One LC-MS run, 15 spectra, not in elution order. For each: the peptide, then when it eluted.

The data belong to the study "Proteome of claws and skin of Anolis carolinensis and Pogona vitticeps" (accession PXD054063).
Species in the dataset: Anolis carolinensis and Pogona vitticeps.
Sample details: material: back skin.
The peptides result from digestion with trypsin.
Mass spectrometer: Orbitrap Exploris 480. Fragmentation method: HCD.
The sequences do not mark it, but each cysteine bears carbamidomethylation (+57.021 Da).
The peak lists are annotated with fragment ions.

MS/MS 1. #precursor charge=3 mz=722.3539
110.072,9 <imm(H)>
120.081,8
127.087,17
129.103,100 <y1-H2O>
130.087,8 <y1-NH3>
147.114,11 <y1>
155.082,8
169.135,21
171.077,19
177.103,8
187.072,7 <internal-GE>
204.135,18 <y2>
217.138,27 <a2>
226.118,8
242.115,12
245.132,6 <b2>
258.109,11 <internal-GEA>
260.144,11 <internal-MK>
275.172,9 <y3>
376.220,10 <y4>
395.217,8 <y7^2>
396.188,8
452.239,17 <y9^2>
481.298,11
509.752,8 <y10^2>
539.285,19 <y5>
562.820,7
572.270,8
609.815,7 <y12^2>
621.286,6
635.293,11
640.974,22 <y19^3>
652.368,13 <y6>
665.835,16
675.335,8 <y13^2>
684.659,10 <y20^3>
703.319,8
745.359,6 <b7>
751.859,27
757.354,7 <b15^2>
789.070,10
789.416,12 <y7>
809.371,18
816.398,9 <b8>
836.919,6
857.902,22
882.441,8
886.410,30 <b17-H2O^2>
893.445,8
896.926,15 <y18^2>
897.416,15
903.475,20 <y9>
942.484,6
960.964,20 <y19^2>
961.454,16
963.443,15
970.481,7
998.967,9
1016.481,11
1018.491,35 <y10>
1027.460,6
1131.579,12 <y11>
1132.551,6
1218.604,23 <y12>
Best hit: IMKGEADAMSLDGGHIYTAGK - 99%
RT: 46.6 min

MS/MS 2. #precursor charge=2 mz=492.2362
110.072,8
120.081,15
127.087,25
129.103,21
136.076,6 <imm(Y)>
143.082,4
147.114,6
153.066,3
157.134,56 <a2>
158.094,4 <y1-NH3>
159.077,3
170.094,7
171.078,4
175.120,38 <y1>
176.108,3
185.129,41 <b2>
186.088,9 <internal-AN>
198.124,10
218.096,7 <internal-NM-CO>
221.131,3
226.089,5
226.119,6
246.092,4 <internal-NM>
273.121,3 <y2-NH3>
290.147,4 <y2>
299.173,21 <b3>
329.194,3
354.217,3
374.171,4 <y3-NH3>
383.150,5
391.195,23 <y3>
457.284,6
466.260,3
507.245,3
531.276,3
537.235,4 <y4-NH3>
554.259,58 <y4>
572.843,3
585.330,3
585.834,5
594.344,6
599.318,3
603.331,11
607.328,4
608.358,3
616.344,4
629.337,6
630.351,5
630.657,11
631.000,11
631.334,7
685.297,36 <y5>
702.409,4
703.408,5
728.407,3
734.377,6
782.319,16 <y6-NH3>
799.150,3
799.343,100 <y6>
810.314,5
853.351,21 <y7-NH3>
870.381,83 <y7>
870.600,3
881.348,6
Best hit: IANMYTDR - 99%
RT: 29.0 min

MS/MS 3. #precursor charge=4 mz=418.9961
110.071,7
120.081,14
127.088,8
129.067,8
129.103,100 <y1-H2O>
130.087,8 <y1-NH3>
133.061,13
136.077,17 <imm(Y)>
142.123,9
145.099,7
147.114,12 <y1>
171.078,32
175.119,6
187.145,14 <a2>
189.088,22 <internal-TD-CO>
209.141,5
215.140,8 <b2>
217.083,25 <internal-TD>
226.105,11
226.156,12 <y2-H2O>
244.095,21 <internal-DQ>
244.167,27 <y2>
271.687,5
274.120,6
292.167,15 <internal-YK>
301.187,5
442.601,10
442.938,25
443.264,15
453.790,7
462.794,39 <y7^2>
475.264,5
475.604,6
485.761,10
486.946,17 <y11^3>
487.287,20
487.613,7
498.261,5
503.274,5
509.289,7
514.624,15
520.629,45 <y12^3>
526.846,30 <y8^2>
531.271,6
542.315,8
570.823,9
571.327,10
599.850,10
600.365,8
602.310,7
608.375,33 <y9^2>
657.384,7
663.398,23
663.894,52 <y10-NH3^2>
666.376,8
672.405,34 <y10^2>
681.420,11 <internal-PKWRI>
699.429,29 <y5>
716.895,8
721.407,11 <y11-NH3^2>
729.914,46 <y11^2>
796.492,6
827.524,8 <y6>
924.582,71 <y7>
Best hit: ITDQYKPKWRIPK - 99%
RT: 38.9 min

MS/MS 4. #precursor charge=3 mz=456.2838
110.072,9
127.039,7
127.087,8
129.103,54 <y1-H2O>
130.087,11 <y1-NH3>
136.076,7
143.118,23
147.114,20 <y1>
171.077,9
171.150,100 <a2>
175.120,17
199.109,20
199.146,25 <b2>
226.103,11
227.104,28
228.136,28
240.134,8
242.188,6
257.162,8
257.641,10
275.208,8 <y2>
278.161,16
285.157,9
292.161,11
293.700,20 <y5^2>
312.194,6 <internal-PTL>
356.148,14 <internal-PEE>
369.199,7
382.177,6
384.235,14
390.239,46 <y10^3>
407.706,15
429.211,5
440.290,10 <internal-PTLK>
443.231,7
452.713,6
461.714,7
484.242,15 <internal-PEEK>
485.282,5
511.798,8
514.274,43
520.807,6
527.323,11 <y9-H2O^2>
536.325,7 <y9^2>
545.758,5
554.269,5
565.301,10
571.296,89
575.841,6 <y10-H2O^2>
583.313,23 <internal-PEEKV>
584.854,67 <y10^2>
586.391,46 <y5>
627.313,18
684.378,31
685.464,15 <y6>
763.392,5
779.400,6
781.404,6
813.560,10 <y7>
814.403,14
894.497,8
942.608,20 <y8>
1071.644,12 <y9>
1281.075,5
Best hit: VVPEEKVPTLKK - 99%
RT: 30.4 min

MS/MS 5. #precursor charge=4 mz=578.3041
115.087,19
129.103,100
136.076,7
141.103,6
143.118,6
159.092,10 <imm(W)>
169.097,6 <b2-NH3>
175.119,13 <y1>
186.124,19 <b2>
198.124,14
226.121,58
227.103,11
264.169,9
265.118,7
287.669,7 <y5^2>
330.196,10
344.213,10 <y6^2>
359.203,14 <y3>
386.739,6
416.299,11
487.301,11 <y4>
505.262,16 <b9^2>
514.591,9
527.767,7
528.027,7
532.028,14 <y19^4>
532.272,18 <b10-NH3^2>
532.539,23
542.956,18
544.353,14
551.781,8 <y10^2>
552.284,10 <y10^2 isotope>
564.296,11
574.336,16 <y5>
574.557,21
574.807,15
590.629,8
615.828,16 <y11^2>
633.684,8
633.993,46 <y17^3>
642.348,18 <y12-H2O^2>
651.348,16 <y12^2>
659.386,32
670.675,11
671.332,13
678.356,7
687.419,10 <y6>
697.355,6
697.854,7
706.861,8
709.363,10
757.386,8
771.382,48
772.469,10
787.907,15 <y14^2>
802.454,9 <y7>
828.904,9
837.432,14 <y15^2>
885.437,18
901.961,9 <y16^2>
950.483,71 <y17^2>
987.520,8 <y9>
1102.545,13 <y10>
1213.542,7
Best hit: GKPQPEVSWAKDNADLSKSPR - 99%
RT: 34.7 min

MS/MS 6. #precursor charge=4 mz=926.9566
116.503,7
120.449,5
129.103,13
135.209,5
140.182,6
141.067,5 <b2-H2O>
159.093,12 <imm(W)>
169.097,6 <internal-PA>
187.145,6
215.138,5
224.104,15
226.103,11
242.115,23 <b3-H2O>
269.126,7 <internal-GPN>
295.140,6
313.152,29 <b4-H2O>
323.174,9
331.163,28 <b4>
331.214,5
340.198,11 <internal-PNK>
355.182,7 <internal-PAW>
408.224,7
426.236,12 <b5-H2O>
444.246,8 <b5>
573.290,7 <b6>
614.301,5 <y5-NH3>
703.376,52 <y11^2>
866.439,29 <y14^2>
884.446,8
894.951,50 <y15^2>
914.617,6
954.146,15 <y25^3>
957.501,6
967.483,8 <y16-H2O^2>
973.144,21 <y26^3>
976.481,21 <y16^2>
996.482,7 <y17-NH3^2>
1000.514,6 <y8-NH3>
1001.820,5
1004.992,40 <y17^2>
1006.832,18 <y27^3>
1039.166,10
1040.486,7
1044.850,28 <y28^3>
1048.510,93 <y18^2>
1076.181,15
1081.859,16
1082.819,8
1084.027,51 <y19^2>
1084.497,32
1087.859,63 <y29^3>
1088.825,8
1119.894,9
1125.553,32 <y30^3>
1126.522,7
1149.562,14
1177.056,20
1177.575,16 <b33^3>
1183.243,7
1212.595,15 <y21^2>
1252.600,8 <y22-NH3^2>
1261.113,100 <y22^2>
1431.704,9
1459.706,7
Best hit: GTTAIENTGPNKPAWASGYGPNDFQLLCLNGERR - 99%
RT: 83.6 min

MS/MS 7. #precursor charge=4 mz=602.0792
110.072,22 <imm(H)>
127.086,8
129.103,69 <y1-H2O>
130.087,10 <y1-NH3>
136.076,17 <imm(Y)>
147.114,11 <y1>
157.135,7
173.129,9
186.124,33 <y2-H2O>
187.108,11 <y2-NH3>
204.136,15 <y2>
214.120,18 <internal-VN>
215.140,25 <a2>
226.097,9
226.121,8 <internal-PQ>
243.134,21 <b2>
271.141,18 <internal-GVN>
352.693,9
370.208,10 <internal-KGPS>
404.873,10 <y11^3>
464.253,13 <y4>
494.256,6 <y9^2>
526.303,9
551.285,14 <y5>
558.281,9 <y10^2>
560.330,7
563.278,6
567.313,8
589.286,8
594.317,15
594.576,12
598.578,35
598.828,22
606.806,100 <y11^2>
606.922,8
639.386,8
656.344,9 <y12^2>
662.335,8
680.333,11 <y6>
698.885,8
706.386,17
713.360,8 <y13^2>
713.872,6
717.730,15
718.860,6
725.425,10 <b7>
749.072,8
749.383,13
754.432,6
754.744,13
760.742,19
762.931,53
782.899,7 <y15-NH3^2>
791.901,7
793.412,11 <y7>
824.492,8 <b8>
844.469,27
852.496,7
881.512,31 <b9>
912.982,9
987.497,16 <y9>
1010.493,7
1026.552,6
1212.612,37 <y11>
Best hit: LEIKGPSVGVNVPQGHLESPYGK - 99%
RT: 59.2 min

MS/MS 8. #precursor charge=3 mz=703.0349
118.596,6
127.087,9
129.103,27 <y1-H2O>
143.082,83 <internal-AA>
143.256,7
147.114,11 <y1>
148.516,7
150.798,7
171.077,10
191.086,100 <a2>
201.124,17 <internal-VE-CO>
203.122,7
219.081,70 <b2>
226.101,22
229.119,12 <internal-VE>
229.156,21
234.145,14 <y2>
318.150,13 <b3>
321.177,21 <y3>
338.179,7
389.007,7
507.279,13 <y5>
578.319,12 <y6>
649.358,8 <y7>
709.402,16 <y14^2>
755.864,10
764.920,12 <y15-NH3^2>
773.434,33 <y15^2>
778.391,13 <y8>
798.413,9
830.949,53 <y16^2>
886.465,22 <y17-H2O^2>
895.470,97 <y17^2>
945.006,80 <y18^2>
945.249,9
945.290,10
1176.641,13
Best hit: SMVEDQSGLRLLEAASVSSK - 99%
RT: 76.4 min

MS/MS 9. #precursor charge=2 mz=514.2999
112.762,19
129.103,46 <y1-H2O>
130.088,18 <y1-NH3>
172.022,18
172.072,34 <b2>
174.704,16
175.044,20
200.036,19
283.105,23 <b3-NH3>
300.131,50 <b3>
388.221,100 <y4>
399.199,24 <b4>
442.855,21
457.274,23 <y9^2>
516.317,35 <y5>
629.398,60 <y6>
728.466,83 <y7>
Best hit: NGQVIKPSGK - 99%
RT: 19.1 min

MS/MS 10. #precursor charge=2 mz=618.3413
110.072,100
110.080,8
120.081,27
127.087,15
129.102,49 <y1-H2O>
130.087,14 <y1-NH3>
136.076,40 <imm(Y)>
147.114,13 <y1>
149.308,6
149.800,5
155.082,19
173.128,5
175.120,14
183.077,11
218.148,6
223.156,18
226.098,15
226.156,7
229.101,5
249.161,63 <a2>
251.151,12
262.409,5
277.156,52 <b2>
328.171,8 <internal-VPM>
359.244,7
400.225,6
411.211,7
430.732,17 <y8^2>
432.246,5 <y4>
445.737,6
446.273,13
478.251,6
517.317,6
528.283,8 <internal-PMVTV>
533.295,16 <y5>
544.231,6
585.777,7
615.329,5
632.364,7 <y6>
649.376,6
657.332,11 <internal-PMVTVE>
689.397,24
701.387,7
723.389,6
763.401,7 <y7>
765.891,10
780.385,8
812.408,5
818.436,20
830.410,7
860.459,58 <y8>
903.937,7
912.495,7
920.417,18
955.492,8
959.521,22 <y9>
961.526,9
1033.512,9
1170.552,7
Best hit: YIVPMVTVEGK - 99%
RT: 69.3 min

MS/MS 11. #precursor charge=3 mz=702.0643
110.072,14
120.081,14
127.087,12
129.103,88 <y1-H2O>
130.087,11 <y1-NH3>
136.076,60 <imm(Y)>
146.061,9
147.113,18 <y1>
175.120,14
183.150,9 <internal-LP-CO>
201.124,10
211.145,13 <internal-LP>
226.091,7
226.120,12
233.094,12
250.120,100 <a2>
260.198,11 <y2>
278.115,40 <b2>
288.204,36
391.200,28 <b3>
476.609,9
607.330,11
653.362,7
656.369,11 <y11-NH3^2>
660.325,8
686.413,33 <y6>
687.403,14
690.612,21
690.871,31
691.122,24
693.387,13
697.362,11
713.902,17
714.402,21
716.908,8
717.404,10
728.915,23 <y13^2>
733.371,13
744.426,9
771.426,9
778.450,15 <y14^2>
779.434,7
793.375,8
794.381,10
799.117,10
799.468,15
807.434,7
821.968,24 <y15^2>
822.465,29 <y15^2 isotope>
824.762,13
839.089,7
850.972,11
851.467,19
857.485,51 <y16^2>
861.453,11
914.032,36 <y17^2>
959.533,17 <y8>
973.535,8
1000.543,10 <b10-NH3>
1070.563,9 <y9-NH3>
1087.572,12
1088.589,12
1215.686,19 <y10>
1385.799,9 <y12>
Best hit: NYLASVAGLKQCLPSELLK - 90%
RT: 89.5 min

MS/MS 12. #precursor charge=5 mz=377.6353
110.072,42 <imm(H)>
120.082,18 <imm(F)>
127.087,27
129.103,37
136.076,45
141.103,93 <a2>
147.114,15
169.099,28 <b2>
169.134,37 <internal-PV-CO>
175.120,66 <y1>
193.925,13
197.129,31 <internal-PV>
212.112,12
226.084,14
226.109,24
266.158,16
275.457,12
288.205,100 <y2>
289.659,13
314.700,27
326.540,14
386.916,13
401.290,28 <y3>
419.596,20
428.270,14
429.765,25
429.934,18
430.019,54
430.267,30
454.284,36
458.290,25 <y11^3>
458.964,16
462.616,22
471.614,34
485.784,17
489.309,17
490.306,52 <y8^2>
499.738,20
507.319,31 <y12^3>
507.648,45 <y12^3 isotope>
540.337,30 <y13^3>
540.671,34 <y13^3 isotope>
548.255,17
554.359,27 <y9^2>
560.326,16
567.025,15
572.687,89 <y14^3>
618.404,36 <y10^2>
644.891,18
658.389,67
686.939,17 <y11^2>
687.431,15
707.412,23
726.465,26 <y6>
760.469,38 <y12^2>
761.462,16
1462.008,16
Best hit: APPVFHKKPRPVEILR - 99%
RT: 33.2 min

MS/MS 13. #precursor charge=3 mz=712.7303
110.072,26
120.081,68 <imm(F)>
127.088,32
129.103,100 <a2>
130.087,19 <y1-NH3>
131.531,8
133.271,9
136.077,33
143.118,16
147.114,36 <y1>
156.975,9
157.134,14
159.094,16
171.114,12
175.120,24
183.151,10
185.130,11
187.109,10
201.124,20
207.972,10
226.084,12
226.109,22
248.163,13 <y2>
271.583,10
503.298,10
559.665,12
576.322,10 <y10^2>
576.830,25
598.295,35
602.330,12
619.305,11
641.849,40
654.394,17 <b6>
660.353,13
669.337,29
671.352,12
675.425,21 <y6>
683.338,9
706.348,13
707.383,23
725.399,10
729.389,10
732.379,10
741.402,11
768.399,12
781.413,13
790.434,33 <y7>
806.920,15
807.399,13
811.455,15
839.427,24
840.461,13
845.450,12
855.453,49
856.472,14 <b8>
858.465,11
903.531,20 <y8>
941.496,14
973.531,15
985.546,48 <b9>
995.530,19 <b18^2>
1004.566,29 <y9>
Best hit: GVLREVTTEFTIDARSLTK - 99%
RT: 85.5 min

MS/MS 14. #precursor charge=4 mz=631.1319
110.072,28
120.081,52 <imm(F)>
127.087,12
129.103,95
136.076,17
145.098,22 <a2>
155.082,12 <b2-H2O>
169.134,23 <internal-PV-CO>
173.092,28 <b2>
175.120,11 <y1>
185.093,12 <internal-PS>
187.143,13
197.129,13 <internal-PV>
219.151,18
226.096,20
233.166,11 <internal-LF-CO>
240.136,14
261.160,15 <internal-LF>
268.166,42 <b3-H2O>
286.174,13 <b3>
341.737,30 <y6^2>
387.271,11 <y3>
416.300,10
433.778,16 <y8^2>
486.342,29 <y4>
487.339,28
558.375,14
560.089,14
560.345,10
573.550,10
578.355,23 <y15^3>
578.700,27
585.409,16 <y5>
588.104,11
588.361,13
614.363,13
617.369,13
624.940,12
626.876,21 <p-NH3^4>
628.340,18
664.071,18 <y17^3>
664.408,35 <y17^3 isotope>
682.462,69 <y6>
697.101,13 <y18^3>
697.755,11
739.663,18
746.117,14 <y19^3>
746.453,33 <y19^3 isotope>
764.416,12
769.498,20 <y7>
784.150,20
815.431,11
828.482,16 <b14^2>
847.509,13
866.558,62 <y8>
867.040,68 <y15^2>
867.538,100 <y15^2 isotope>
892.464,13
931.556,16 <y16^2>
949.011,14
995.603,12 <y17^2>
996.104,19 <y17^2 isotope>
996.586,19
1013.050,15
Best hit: ATLFVKEPPRFIQKPSPVVVLR - 99%
RT: 70.0 min

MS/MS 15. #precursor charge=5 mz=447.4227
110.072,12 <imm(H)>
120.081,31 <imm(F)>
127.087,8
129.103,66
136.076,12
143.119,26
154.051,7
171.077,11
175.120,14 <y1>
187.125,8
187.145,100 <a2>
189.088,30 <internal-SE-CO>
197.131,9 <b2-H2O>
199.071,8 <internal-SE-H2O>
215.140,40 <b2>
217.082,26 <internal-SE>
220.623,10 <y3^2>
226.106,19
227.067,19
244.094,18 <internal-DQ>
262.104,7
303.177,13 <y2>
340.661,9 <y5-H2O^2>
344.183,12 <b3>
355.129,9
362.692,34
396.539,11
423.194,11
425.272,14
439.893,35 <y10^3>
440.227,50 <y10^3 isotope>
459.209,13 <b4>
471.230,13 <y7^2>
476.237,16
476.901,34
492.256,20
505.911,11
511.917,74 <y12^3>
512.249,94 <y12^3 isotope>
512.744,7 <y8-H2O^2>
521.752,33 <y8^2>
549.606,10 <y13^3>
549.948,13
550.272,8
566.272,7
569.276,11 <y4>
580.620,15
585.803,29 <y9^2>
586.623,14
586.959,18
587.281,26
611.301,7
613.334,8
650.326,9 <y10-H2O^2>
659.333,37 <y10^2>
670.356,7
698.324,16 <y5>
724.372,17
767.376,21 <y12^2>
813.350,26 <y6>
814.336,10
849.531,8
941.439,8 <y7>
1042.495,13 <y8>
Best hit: TLEDQLSEFKTKDEEHQR - 99%
RT: 42.5 min